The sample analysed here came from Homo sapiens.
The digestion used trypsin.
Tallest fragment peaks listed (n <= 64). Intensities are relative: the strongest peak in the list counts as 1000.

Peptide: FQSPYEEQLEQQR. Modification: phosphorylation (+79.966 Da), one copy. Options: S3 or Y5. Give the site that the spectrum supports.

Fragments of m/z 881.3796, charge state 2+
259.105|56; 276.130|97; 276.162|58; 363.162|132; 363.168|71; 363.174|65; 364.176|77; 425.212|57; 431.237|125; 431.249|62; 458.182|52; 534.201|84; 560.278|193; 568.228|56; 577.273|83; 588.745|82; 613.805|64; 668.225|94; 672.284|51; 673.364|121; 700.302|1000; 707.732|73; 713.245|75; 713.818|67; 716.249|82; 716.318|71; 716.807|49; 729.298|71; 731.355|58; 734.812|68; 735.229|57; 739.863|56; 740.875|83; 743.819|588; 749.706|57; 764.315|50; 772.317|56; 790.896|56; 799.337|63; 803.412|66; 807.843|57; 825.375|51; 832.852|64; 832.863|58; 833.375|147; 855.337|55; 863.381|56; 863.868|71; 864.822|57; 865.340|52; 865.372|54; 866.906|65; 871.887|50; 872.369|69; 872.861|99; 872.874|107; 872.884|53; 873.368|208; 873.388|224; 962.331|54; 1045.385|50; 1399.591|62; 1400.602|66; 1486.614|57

The modified residue is Y5: FQSPY(ph)EEQLEQQR. Agreement with b3 at 363.168, y10^2 at 700.302 and y10 at 1399.591 is found for Y5 but not for S3.

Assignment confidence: 99%
Peaks accounted for:
259.11,b2-NH3
276.13,b2
363.17,b3
431.24,y3
560.28,y4
673.36,y5
700.30,y10^2
734.81,y11-H2O^2
743.82,y11^2
799.34,y12-NH3^2
807.84,y12^2
872.37,precursor-H2O^2
872.86,precursor-NH3^2
872.87,precursor-H2O^2+i
873.37,precursor-H2O^2+2i
1399.59,y10
1400.60,y10+i
1486.61,y11